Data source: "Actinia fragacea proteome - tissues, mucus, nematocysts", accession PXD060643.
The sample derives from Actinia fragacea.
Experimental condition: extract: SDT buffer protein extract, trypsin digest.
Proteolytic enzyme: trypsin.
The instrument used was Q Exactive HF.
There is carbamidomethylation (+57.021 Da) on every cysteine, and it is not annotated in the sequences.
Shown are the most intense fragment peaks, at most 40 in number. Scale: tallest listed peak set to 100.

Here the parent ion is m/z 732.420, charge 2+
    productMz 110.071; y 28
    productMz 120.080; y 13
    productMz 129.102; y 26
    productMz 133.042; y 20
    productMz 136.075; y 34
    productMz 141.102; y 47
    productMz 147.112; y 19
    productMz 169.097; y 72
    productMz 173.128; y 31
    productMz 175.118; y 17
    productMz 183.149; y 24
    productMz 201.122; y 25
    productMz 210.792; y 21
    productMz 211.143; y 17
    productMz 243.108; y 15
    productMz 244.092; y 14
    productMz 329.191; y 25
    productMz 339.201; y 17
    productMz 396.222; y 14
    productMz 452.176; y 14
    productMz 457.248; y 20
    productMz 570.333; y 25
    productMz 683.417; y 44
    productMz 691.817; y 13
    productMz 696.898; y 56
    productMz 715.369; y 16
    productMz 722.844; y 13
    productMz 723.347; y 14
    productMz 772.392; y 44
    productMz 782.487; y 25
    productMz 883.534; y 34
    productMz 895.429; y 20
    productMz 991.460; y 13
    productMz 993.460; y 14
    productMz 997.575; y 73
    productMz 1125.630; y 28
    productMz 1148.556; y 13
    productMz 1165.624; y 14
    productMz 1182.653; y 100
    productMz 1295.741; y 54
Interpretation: APLGQNTVLLQGPR
Chance of being right: 0.99
Elemental formula: C64H110N20O19
Theoretical neutral mass: 1462.8256 Da
Matched intensity: 69%
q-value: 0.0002
Protein: 60S ribosomal protein L18-like (LOC116304908, A0A6P8IWZ8)
Protein positions: 130-143
Stretches of unproven order: G12-P13
Explained peaks:
    productMz 110.071; y 28; assignment unknown
    productMz 120.080; y 13; assignment unknown
    productMz 129.102; y 26; assignment unknown
    productMz 133.042; y 20; assignment unknown
    productMz 136.075; y 34; assignment unknown
    productMz 141.102; y 47; assignment a2
    productMz 147.112; y 19; assignment unknown
    productMz 169.097; y 72; assignment b2
    productMz 173.128; y 31; assignment int(TV-CO)
    productMz 175.118; y 17; assignment y1
    productMz 183.149; y 24; assignment int(PL-CO)
    productMz 201.122; y 25; assignment int(TV)
    productMz 210.792; y 21; assignment unknown
    productMz 211.143; y 17; assignment int(PL)
    productMz 243.108; y 15; assignment int(QN)
    productMz 244.092; y 14; assignment unknown
    productMz 329.191; y 25; assignment y3
    productMz 339.201; y 17; assignment b4
    productMz 396.222; y 14; assignment int(PLGQ)
    productMz 452.176; y 14; assignment unknown
    productMz 457.248; y 20; assignment y4
    productMz 570.333; y 25; assignment y5
    productMz 683.417; y 44; assignment y6
    productMz 691.817; y 13; assignment unknown
    productMz 696.898; y 56; assignment y13++
    productMz 715.369; y 16; assignment unknown
    productMz 722.844; y 13; assignment unknown
    productMz 723.347; y 14; assignment unknown
    productMz 772.392; y 44; assignment unknown
    productMz 782.487; y 25; assignment y7
    productMz 883.534; y 34; assignment y8
    productMz 895.429; y 20; assignment unknown
    productMz 991.460; y 13; assignment unknown
    productMz 993.460; y 14; assignment unknown
    productMz 997.575; y 73; assignment y9
    productMz 1125.630; y 28; assignment y10
    productMz 1148.556; y 13; assignment unknown
    productMz 1165.624; y 14; assignment y11-NH3
    productMz 1182.653; y 100; assignment y11
    productMz 1295.741; y 54; assignment y12